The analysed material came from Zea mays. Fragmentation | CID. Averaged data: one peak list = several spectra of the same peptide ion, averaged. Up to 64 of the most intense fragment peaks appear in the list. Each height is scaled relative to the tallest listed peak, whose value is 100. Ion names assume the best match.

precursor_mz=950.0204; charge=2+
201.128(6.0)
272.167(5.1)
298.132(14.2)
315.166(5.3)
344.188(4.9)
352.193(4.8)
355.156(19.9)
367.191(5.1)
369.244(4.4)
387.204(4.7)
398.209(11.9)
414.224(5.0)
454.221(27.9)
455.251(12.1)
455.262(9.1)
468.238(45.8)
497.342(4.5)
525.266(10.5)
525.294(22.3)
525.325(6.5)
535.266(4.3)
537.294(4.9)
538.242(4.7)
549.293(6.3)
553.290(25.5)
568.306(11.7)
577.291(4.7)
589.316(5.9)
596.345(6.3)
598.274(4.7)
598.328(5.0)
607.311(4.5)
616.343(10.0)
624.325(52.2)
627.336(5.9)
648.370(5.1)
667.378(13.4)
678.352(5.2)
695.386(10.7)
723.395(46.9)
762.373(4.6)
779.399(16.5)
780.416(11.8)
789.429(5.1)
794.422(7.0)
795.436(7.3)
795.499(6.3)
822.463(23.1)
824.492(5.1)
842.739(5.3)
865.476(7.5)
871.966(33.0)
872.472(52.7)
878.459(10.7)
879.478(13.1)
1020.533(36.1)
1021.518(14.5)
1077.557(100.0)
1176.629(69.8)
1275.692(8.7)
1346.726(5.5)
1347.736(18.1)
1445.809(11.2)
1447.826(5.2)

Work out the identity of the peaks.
{"616.343": "y5", "779.399": "y6 +Y", "878.459": "y7 +V", "1020.533": "y9 +AA", "1077.557": "y10 +G", "1176.629": "y11 +V", "1275.692": "y12 +V", "1346.726": "y13 +A", "1445.809": "y14 +V", "871.966": "y17^2 +PAE", "454.221": "b5", "553.290": "b6 +V", "624.325": "b7 +A", "723.395": "b8 +V", "822.463": "b9 +V", "879.478": "b10 +G", "598.328": "y5-H2O", "762.373": "y6-NH3", "525.294": "a6", "298.132": "internal PAE", "369.244": "internal VAVV", "468.238": "internal PAEVA", "872.472": "y17^2 13C"}

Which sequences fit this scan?
GVPAEVAVVGAAVYEQLAR
How sure: 99%
Other candidates: none found

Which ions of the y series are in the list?
y5, y6, y7, y9, y10, y11, y12, y13, y14 and y17.

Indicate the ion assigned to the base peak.
Ion y10 is the peak at m/z 1077.557: the last 10 residues (GAAVYEQLAR), charge 1+.